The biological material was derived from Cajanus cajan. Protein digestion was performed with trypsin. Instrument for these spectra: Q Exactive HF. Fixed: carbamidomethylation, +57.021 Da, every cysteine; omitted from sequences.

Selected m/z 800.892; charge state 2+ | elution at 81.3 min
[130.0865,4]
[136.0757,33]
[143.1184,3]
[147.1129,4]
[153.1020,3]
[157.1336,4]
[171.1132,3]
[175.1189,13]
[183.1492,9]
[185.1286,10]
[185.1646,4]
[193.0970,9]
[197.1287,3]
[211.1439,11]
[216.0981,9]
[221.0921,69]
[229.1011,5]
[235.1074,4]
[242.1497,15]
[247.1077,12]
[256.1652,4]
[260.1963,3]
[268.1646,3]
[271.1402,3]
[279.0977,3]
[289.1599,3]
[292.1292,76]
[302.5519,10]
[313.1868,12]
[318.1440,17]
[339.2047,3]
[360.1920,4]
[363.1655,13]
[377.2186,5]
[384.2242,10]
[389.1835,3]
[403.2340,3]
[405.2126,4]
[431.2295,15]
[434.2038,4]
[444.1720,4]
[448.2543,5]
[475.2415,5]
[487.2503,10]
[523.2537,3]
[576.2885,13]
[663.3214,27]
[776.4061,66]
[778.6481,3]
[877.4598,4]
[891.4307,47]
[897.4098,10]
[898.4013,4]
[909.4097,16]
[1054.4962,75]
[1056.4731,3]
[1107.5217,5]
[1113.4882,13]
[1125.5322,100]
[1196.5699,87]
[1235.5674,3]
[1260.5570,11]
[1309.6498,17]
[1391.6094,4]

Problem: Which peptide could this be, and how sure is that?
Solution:
1. YGALAAYDLSTWNR 0.99

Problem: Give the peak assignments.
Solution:
* 175.1189 = y1
* 289.1599 = y2
* 475.2415 = y3
* 576.2885 = y4
* 663.3214 = y5
* 776.4061 = y6
* 891.4307 = y7
* 1054.4962 = y8
* 1125.5322 = y9
* 1196.5699 = y10
* 1309.6498 = y11
* 221.0921 = b2
* 292.1292 = b3
* 405.2126 = b4
* 1107.5217 = y9-H2O
* 193.0970 = a2
* 377.2186 = a4
* 157.1336 = internal AL-CO
* 185.1286 = internal AL
* 235.1074 = internal AY
* 242.1497 = internal GAL
* 256.1652 = internal ALA
* 279.0977 = internal YD
* 313.1868 = internal GALA
* 136.0757 = imm(Y)

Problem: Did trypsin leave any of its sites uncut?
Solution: The peptide contains none.